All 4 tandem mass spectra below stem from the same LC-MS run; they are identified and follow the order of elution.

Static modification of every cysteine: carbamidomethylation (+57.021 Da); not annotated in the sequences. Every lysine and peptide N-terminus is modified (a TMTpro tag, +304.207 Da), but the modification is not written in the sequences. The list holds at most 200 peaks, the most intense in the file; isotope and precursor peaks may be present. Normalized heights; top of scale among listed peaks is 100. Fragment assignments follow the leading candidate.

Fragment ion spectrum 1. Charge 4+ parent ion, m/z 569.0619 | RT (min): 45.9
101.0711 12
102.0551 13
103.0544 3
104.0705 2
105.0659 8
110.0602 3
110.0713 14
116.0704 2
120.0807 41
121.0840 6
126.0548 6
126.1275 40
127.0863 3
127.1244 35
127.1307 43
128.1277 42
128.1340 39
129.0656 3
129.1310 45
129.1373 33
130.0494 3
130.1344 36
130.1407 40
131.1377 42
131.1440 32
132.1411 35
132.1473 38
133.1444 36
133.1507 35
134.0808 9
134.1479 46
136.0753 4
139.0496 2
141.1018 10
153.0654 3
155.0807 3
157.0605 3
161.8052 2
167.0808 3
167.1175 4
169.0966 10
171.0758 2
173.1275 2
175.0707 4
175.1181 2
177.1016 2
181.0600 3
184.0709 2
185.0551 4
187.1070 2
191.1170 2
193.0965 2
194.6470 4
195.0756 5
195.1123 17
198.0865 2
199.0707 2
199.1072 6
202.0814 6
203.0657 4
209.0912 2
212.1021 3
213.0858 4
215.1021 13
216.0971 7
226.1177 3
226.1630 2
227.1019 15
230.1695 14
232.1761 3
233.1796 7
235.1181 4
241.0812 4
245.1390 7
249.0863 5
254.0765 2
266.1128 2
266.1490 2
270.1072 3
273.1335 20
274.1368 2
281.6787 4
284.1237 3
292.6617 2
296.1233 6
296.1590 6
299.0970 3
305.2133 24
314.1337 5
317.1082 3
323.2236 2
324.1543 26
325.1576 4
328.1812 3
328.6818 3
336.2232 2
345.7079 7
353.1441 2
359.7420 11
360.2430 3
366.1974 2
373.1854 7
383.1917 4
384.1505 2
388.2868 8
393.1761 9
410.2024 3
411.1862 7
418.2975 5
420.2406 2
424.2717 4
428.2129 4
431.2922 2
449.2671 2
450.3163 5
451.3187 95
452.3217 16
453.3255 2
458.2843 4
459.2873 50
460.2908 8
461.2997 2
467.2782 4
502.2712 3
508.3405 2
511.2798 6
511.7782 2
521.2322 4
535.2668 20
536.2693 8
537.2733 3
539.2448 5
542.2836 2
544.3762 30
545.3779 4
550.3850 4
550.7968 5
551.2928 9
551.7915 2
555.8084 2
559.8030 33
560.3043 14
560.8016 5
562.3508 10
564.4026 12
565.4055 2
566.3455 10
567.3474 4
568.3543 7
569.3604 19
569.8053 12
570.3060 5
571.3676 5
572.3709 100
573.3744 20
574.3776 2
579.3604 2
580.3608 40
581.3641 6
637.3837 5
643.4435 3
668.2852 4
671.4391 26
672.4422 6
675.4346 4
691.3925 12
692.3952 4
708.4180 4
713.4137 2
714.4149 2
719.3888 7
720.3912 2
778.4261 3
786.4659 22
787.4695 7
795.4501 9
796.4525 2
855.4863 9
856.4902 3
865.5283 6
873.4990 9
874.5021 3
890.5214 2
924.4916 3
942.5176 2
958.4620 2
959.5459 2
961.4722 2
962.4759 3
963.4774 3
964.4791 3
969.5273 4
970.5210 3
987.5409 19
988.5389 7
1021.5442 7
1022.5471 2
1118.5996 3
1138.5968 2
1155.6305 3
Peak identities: 451.3187 [y1 +K], 226.1630 [y1++], 580.3608 [y2 +E], 708.4180 [y3 +Q], 795.4501 [y4 +S], 924.4916 [y5 +E], 1021.5442 [y6 +P], 511.2798 [y6++], 1118.5996 [y7 +P], 559.8030 [y7++], 459.2873 [b2 +PG], 572.3709 [b3 +L], 671.4391 [b4 +V], 786.4659 [b5 +D], 873.4990 [b6 +S], 987.5409 [b7 +N], 1155.6305 [b9 +PA], 562.3508 [y2-H2O], 281.6787 [y2-H2O++], 691.3925 [y3-NH3], 345.7079 [y3-H2O++], 778.4261 [y4-NH3], 502.2712 [y6-H2O++], 550.7968 [y7-H2O++], 551.2928 [y7-NH3++], 855.4863 [b6-H2O], 969.5273 [b7-H2O], 1138.5968 [b9-NH3], 431.2922 [a2], 544.3762 [a3], 643.4435 [a4], 959.5459 [a7], 141.1018 [int. PA-CO], 167.1175 [int. PP-CO], 169.0966 [int. PA], 175.0707 [int. DS-CO], 184.0709 [int. SN-H2O], 185.0551 [int. DS-H2O], 187.1070 [int. VD-CO], 195.1123 [int. PP], 198.0865 [int. SQ-H2O], 199.1072 [int. PE-CO], 202.0814 [int. SN], 203.0657 [int. DS], 209.0912 [int. PE-H2O], 212.1021 [int. NP], 215.1021 [int. VD], 216.0971 [int. SQ], 227.1019 [int. PE], 266.1490 [int. PAP], 296.1233 [int. PES-H2O], 299.0970 [int. DSN-H2O], 314.1337 [int. PES], 317.1082 [int. DSN], 324.1543 [int. PPE], 411.1862 [int. PPES], 539.2448 [int. PPESQ], 668.2852 [int. PPESQE], 101.0711 [immonium Q], 102.0551 [immonium E], 305.2133 [tag ion], 126.1275 [reporter ion], 127.1244 [reporter ion], 127.1307 [reporter ion], 128.1277 [reporter ion], 128.1340 [reporter ion], 129.1310 [reporter ion], 129.1373 [reporter ion], 130.1344 [reporter ion], 130.1407 [reporter ion], 131.1377 [reporter ion], 131.1440 [reporter ion], 132.1411 [reporter ion], 132.1473 [reporter ion], 133.1444 [reporter ion], 133.1507 [reporter ion], 134.1479 [reporter ion], 325.1576 [int. PPE M+1], 452.3217 [y1 M+1], 453.3255 [y1 M+2], 460.2908 [b2 M+1], 511.7782 [y6++ M+1], 545.3779 [a3 M+1], 551.7915 [y7-NH3++ M+1], 560.3043 [y7++ M+1], 560.8016 [y7++ M+2], 573.3744 [b3 M+1], 574.3776 [b3 M+2], 581.3641 [y2 M+1], 672.4422 [b4 M+1], 692.3952 [y3-NH3 M+1], 787.4695 [b5 M+1], 796.4525 [y4 M+1], 856.4902 [b6-H2O M+1], 874.5021 [b6 M+1], 988.5389 [b7 M+1], 1022.5471 [y6 M+1]
Candidates:
1. PGLVDSNPAPPESQEK 0.99

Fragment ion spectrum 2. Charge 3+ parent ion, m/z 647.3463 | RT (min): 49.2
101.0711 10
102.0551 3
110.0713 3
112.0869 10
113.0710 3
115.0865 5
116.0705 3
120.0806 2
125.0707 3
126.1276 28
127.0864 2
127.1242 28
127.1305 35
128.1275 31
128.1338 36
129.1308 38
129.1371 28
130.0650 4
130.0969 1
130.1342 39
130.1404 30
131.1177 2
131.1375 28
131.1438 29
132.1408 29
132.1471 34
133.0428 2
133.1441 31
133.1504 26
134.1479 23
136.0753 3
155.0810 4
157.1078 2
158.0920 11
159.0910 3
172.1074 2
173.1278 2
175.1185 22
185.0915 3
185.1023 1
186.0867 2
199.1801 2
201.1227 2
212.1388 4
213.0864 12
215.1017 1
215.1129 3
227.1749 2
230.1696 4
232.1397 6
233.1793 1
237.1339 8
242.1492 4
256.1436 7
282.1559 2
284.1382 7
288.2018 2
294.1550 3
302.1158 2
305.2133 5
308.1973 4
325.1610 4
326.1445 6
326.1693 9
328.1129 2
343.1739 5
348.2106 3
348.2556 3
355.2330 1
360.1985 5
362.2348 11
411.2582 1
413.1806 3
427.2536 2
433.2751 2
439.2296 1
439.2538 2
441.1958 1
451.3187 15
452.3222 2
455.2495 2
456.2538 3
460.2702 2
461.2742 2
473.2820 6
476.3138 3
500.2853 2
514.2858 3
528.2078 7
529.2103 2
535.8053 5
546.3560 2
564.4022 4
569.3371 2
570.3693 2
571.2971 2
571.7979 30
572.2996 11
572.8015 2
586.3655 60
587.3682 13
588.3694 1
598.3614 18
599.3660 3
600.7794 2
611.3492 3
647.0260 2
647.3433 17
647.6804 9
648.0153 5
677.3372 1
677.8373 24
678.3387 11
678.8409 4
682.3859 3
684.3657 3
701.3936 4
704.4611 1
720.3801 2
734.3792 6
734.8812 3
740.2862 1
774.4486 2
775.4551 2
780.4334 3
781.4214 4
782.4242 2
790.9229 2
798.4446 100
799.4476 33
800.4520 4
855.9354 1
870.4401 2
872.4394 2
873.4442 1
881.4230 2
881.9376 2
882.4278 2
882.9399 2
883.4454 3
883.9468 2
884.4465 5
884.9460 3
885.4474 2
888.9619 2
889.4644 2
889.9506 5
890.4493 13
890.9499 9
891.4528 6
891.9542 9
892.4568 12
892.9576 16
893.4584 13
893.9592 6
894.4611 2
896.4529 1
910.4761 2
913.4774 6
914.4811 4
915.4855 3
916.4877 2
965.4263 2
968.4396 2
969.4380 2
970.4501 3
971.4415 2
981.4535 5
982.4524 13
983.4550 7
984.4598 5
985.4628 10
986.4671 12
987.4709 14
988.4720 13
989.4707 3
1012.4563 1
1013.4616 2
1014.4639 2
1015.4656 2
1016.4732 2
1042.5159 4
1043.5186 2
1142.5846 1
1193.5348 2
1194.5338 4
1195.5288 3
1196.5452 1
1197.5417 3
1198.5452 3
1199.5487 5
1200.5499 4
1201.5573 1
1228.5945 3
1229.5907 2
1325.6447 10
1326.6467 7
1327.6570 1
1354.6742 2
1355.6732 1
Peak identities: 175.1185 [y1 +R], 232.1397 [y2 +G], 360.1985 [y3 +Q], 473.2820 [y4 +L], 586.3655 [y5 +L], 701.3936 [y6 +D], 798.4446 [y7 +P], 913.4774 [y8 +D], 1042.5159 [y9 +E], 1228.5945 [y10 +W], 1325.6447 [y11 +P], 362.2348 [b1 +G], 308.1973 [b3++ +PR], 514.2858 [b6++ +PWE], 1142.5846 [b7 +D], 571.7979 [b7++], 1354.6742 [b9 +PD], 677.8373 [b9++], 734.3792 [b10++ +L], 790.9229 [b11++ +L], 157.1078 [y1-H2O], 158.0920 [y1-NH3], 215.1129 [y2-NH3], 343.1739 [y3-NH3], 456.2538 [y4-NH3], 569.3371 [y5-NH3], 684.3657 [y6-NH3], 780.4334 [y7-H2O], 781.4214 [y7-NH3], 896.4529 [y8-NH3], 598.3614 [b3-NH3], 348.2106 [b4-NH3++], 647.3433 [prec+++], 185.0915 [int. DP-CO], 186.0867 [int. QG], 199.1801 [int. LL-CO], 213.0864 [int. DP], 227.1749 [int. LL], 242.1492 [int. LQ], 256.1436 [int. PW-CO], 284.1382 [int. PW], 326.1693 [int. PDL], 328.1129 [int. DPD], 355.2330 [int. LLQ], 413.1806 [int. PWE], 439.2538 [int. PDLL], 441.1958 [int. DPDL], 528.2078 [int. PWED], 740.2862 [int. PWEDPD], 101.0711 [immonium Q], 102.0551 [immonium E], 112.0869 [immonium R-NH3], 159.0910 [immonium W], 305.2133 [tag ion], 126.1276 [reporter ion], 127.1242 [reporter ion], 127.1305 [reporter ion], 128.1275 [reporter ion], 128.1338 [reporter ion], 129.1308 [reporter ion], 129.1371 [reporter ion], 130.1342 [reporter ion], 130.1404 [reporter ion], 131.1375 [reporter ion], 131.1438 [reporter ion], 132.1408 [reporter ion], 132.1471 [reporter ion], 133.1441 [reporter ion], 133.1504 [reporter ion], 134.1479 [reporter ion], 529.2103 [int. PWED M+1], 572.2996 [b7++ M+1], 572.8015 [b7++ M+2], 587.3682 [y5 M+1], 588.3694 [y5 M+2], 599.3660 [b3-NH3 M+1], 647.6804 [prec+++ M+1], 648.0153 [prec+++ M+2], 678.3387 [b9++ M+1], 678.8409 [b9++ M+2], 734.8812 [b10++ M+1], 782.4242 [y7-NH3 M+1], 799.4476 [y7 M+1], 800.4520 [y7 M+2], 914.4811 [y8 M+1], 915.4855 [y8 M+2], 916.4877 [y8 M+3], 1043.5186 [y9 M+1], 1229.5907 [y10 M+1], 1326.6467 [y11 M+1], 1327.6570 [y11 M+2], 1355.6732 [b9 M+1]
Candidates:
1. GPRPWEDPDLLQGR 0.99

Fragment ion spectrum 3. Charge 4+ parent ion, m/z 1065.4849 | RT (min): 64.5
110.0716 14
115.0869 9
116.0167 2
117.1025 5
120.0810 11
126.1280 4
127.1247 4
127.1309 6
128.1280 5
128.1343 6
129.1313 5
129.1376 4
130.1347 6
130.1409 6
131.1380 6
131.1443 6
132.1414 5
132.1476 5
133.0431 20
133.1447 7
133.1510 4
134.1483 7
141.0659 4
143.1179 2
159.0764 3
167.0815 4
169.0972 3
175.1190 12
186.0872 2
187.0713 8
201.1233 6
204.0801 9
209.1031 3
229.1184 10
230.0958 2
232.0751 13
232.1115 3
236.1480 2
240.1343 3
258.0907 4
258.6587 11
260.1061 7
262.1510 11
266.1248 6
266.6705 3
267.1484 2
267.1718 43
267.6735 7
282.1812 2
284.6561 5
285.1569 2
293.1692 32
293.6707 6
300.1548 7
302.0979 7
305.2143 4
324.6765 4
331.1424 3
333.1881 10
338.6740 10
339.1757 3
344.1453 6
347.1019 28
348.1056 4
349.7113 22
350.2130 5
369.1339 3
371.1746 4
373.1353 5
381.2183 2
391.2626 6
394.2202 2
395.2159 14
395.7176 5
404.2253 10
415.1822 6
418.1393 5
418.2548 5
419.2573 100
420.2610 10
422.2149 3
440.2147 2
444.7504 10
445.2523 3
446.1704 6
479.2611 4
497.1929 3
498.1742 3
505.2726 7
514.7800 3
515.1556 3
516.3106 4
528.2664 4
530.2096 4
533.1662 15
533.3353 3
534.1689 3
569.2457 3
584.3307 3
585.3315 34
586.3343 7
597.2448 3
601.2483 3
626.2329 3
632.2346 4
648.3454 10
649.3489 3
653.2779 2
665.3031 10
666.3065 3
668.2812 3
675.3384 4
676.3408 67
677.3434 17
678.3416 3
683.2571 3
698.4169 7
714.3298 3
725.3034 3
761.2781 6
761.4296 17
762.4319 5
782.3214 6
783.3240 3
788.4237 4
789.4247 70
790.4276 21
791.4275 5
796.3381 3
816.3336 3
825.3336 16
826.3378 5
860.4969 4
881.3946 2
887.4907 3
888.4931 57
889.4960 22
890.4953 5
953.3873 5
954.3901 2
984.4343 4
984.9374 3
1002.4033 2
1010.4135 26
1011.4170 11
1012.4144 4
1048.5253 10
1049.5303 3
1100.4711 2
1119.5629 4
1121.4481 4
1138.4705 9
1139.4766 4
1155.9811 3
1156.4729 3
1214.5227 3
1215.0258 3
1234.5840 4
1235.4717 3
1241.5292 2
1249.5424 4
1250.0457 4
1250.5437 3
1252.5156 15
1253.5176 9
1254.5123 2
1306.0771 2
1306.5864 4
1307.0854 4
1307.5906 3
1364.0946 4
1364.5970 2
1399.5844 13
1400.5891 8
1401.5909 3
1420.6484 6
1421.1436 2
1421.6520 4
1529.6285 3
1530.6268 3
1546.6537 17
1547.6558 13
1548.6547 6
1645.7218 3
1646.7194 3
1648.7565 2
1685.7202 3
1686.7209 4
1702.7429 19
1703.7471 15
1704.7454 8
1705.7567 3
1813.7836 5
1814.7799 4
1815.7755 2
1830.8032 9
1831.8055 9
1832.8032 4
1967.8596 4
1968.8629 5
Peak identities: 175.1190 [y1 +R], 262.1510 [y2 +S], 333.1881 [y3 +A], 404.2253 [y4 +A], 505.2726 [y5 +T], 665.3031 [y6 +C], 825.3336 [y7 +C], 953.3873 [y8 +Q], 1010.4135 [y9 +G], 1138.4705 [y10 +Q], 1252.5156 [y11 +N], 1399.5844 [y12 +F], 1546.6537 [y13 +F], 1645.7218 [y14 +V], 1702.7429 [y15 +G], 1830.8032 [y16 +Q], 1967.8596 [y17 +H], 984.4343 [y17++], 1249.5424 [y22++], 1306.0771 [y23++ +L], 419.2573 [b1 +N], 516.3106 [b2 +P], 676.3408 [b3 +C], 789.4247 [b4 +I], 888.4931 [b5 +V], 1048.5253 [b6 +C], 1119.5629 [b7 +A], 1234.5840 [b8 +D], 1420.6484 [b10 +AD], 1648.7565 [b12 +LD], 497.1929 [y9-NH3++], 1121.4481 [y10-NH3], 1529.6285 [y13-NH3], 1685.7202 [y15-NH3], 1813.7836 [y16-NH3], 1155.9811 [y20-NH3++], 391.2626 [a1], 648.3454 [a3], 761.4296 [a4], 860.4969 [a5], 141.0659 [int. AS-H2O], 159.0764 [int. AS], 186.0872 [int. QG], 187.0713 [int. AD], 201.1233 [int. DL-CO], 204.0801 [int. CA-CO], 209.1031 [int. AH], 229.1184 [int. DL], 230.0958 [int. PC-CO], 232.0751 [int. CA], 232.1115 [int. VC-CO], 258.0907 [int. PC], 260.1061 [int. VC], 266.1248 [int. HQ], 285.1569 [int. QGV], 300.1548 [int. ADL], 302.0979 [int. DAD], 331.1424 [int. VCA], 344.1453 [int. DLD], 347.1019 [int. CAD], 369.1339 [int. CAH], 371.1746 [int. PCI], 373.1353 [int. ADAD], 415.1822 [int. DADL], 418.1393 [int. CADA], 422.2149 [int. HQGV], 446.1704 [int. VCAD], 498.1742 [int. ECAH], 110.0716 [immonium H], 120.0810 [immonium F], 133.0431 [immonium C(cam)], 305.2143 [tag ion], 126.1280 [reporter ion], 127.1247 [reporter ion], 127.1309 [reporter ion], 128.1280 [reporter ion], 128.1343 [reporter ion], 129.1313 [reporter ion], 129.1376 [reporter ion], 130.1347 [reporter ion], 130.1409 [reporter ion], 131.1380 [reporter ion], 131.1443 [reporter ion], 132.1414 [reporter ion], 132.1476 [reporter ion], 133.1447 [reporter ion], 133.1510 [reporter ion], 134.1483 [reporter ion], 348.1056 [int. CAD M+1], 420.2610 [b1 M+1], 649.3489 [a3 M+1], 666.3065 [y6 M+1], 677.3434 [b3 M+1], 678.3416 [b3 M+2], 762.4319 [a4 M+1], 790.4276 [b4 M+1], 791.4275 [b4 M+2], 826.3378 [y7 M+1], 889.4960 [b5 M+1], 890.4953 [b5 M+2], 954.3901 [y8 M+1], 984.9374 [y17++ M+1], 1011.4170 [y9 M+1], 1012.4144 [y9 M+2], 1049.5303 [b6 M+1], 1139.4766 [y10 M+1], 1156.4729 [y20-NH3++ M+1], 1250.0457 [y22++ M+1], 1250.5437 [y22++ M+2], 1253.5176 [y11 M+1], 1254.5123 [y11 M+2], 1306.5864 [y23++ M+1], 1307.0854 [y23++ M+2], 1307.5906 [y23++ M+3], 1400.5891 [y12 M+1], 1401.5909 [y12 M+2], 1421.6520 [b10 M+1], 1530.6268 [y13-NH3 M+1], 1547.6558 [y13 M+1], 1548.6547 [y13 M+2], 1646.7194 [y14 M+1], 1686.7209 [y15-NH3 M+1], 1703.7471 [y15 M+1], 1704.7454 [y15 M+2], 1705.7567 [y15 M+3], 1814.7799 [y16-NH3 M+1], 1815.7755 [y16-NH3 M+2], 1831.8055 [y16 M+1], 1832.8032 [y16 M+2], 1968.8629 [y17 M+1]
Candidates:
1. NPCIVCADADLDLAVECAHQGVFFNQGQCCTAASR 0.99

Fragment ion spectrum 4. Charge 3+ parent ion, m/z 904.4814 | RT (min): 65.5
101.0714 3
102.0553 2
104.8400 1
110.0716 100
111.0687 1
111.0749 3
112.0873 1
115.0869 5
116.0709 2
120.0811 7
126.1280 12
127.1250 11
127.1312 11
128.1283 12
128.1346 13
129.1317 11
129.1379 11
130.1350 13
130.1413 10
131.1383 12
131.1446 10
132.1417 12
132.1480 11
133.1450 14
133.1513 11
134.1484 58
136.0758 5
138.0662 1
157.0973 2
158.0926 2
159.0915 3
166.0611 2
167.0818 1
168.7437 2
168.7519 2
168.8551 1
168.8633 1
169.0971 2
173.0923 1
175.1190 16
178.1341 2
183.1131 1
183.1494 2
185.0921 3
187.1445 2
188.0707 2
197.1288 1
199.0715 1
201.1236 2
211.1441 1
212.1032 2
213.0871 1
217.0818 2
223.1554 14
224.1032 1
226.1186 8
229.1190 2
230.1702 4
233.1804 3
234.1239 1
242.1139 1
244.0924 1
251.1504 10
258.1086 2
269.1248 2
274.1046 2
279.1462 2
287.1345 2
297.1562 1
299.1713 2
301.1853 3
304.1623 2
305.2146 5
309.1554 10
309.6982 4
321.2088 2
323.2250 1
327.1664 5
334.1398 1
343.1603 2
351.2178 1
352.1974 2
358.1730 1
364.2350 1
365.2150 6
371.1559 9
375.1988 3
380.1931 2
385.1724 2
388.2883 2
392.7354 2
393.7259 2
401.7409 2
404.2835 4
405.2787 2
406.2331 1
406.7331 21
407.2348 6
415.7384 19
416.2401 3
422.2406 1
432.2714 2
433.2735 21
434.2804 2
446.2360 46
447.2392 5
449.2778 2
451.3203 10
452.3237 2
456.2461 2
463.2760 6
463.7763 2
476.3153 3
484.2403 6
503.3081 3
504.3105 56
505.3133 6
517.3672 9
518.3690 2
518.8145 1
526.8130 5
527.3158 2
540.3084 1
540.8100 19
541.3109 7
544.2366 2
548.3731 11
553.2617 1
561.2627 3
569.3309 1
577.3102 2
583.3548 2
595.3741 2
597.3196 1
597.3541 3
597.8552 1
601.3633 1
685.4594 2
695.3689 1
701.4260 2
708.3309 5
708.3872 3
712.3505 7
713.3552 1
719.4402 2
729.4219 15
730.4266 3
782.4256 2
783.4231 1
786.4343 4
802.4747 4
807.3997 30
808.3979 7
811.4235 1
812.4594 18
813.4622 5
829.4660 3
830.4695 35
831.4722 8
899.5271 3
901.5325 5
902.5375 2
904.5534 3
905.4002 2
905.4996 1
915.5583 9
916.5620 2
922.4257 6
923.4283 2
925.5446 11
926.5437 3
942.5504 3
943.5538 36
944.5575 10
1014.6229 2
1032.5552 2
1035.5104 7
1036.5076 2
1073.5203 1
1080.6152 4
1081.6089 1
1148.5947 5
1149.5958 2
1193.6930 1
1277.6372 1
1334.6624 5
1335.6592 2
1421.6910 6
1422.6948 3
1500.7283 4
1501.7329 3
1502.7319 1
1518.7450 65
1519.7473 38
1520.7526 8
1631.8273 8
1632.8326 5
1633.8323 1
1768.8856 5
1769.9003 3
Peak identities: 175.1190 [y1 +R], 304.1623 [y2 +E], 375.1988 [y3 +A], 446.2360 [y4 +A], 561.2627 [y5 +D], 708.3309 [y6 +F], 807.3997 [y7 +V], 922.4257 [y8 +D], 1035.5104 [y9 +L], 1148.5947 [y10 +I], 1277.6372 [y11 +E], 1334.6624 [y12 +G], 1421.6910 [y13 +S], 1518.7450 [y14 +P], 1631.8273 [y15 +L], 1768.8856 [y16 +H], 433.2735 [b1 +Q], 504.3105 [b2 +A], 601.3633 [b3 +P], 729.4219 [b4 +Q], 830.4695 [b5 +T], 943.5538 [b6 +I], 1080.6152 [b7 +H], 540.8100 [b7++], 1193.6930 [b8 +L], 597.3541 [b8++], 782.4256 [b12++], 158.0926 [y1-NH3], 287.1345 [y2-NH3], 358.1730 [y3-NH3], 544.2366 [y5-NH3], 1500.7283 [y14-H2O], 583.3548 [b3-H2O], 812.4594 [b5-H2O], 925.5446 [b6-H2O], 405.2787 [a1], 476.3153 [a2], 701.4260 [a4], 802.4747 [a5], 915.5583 [a6], 157.0973 [int. PS-CO], 167.0818 [int. PS-H2O], 169.0971 [int. AP], 183.1494 [int. LP-CO], 185.0921 [int. PS], 201.1236 [int. LD-CO], 211.1441 [int. LP], 223.1554 [int. IH-CO], 224.1032 [int. PSG-H2O], 226.1186 [int. PQ], 229.1190 [int. LD], 242.1139 [int. PSG], 251.1504 [int. IH], 258.1086 [int. DAA], 274.1046 [int. SGE], 297.1562 [int. APQ], 309.1554 [int. PQT-H2O], 327.1664 [int. PQT], 334.1398 [int. FDA], 352.1974 [int. TIH], 364.2350 [int. IHL], 371.1559 [int. PSGE], 484.2403 [int. PSGEI], 577.3102 [int. PQTIH], 101.0714 [immonium Q], 102.0553 [immonium E], 110.0716 [immonium H], 112.0873 [immonium R-NH3], 120.0811 [immonium F], 305.2146 [tag ion], 126.1280 [reporter ion], 127.1250 [reporter ion], 127.1312 [reporter ion], 128.1283 [reporter ion], 128.1346 [reporter ion], 129.1317 [reporter ion], 129.1379 [reporter ion], 130.1350 [reporter ion], 130.1413 [reporter ion], 131.1383 [reporter ion], 131.1446 [reporter ion], 132.1417 [reporter ion], 132.1480 [reporter ion], 133.1450 [reporter ion], 133.1513 [reporter ion], 134.1484 [reporter ion], 111.0749 [immonium H M+1], 434.2804 [b1 M+1], 447.2392 [y4 M+1], 505.3133 [b2 M+1], 541.3109 [b7++ M+1], 597.8552 [b8++ M+1], 730.4266 [b4 M+1], 808.3979 [y7 M+1], 813.4622 [b5-H2O M+1], 831.4722 [b5 M+1], 916.5620 [a6 M+1], 923.4283 [y8 M+1], 926.5437 [b6-H2O M+1], 944.5575 [b6 M+1], 1036.5076 [y9 M+1], 1149.5958 [y10 M+1], 1335.6592 [y12 M+1], 1422.6948 [y13 M+1], 1501.7329 [y14-H2O M+1], 1502.7319 [y14-H2O M+2], 1519.7473 [y14 M+1], 1520.7526 [y14 M+2], 1632.8326 [y15 M+1], 1633.8323 [y15 M+2], 1769.9003 [y16 M+1]
Candidates:
1. QAPQTIHLPSGEILDVFDAAER 0.99

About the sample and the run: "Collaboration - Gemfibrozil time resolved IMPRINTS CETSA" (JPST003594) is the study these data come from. Biological source: Homo sapiens. Experimental condition: strain: PC3; fraction: 7. The peptides result from digestion with trypsin. Setup: Q Exactive, HCD.